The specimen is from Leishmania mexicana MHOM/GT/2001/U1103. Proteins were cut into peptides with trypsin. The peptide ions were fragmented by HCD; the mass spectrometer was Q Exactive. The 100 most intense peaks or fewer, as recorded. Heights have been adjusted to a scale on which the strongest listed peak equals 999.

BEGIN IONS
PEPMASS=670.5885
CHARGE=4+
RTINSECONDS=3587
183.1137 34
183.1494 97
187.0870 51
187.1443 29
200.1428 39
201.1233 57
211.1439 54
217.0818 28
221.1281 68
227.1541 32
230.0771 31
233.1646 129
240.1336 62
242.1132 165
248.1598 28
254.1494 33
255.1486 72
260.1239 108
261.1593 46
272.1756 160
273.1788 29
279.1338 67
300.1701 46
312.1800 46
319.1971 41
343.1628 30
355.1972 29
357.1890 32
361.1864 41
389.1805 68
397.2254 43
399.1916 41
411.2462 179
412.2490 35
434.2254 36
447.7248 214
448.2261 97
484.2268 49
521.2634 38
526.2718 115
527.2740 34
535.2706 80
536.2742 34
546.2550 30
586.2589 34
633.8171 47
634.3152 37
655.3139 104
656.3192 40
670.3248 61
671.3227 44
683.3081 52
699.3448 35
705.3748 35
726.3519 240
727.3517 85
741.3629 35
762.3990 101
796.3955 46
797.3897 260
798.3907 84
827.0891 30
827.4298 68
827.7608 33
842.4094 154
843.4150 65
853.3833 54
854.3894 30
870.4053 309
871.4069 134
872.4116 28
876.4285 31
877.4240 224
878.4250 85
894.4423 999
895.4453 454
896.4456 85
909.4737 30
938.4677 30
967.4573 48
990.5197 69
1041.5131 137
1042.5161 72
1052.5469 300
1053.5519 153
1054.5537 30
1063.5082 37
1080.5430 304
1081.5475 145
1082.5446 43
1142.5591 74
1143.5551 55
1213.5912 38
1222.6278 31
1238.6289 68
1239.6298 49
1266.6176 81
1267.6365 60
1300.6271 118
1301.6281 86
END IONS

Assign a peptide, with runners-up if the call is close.
GNLNDRAEPIWISATFPAAEDVHR
Confidence: 99%

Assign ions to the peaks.
894.4423 [y(8)] | 895.4453 [y(8) M+1] | 870.4053 [b(8)] | 1080.5430 [b(10)] | 1052.5469 [a(10)] | 797.3897 [y(7)] | 726.3519 [y(6)] | 877.4240 [y(8)-NH3] | 447.7248 [y(8)++] | 411.2462 [y(3)] | 242.1132 [SAT-H2O internal] | 272.1756 [IW-CO internal] | 842.4094 [a(8)] | 1053.5519 [a(10) M+1] | 1081.5475 [b(10) M+1] | 1041.5131 [y(9)] | 871.4069 [b(8) M+1] | 1300.6271 [y(12)] | 526.2718 [y(4)] | 260.1239 [SAT internal] | 655.3139 [y(5)] | 448.2261 [y(8)++ M+1] | 183.1494 [PI-CO internal] | 1301.6281 [y(12) M+1] | 878.4250 [y(8)-NH3 M+1] | 727.3517 [y(6) M+1] | 896.4456 [y(8) M+2] | 798.3907 [y(7) M+1] | 1266.6176 [b(11)] | 1142.5591 [y(10)] | 1042.5161 [y(9) M+1] | 1238.6289 [a(11)] | 843.4150 [a(8) M+1] | 240.1336 [PAA internal] | 201.1233 [IS internal] | 1143.5551 [y(10) M+1] | 853.3833 [b(8)-NH3] | 211.1439 [PI internal] | 1239.6298 [a(11) M+1] | 967.4573 [b(9)] | 633.8171 [b(11)++] | 312.1800 [y(2)] | 300.1701 [IW internal] | 1082.5446 [b(10) M+2] | 397.2254 [PIW internal] | 656.3192 [y(5) M+1] | 521.2634 [y(9)++] | 1213.5912 [y(11)] | 1063.5082 [b(10)-NH3] | 634.3152 [b(11)++ M+1] | 741.3629 [b(7)] | 412.2490 [y(3) M+1] | 527.2740 [y(4) M+1] | 183.1137 [IS-H2O internal] | 357.1890 [RAE internal] | 230.0771 [ND internal] | 876.4285 [y(8)-H2O] | 1054.5537 [a(10) M+2] | 343.1628 [LND internal] | 854.3894 [b(8)-NH3 M+1] | 273.1788 [IW-CO internal M+1] | 872.4116 [b(8) M+2]
Looks chimeric with: LFSDTLNQTIDGGITDATK, charge 3, m/z 670.67; its peaks: 248.1598 [y(2)] | 261.1593 [b(2)] | 319.1971 [y(3)] | 434.2254 [y(4)] | 535.2706 [y(5)] | 705.3748 [y(7)] | 762.3990 [y(8)]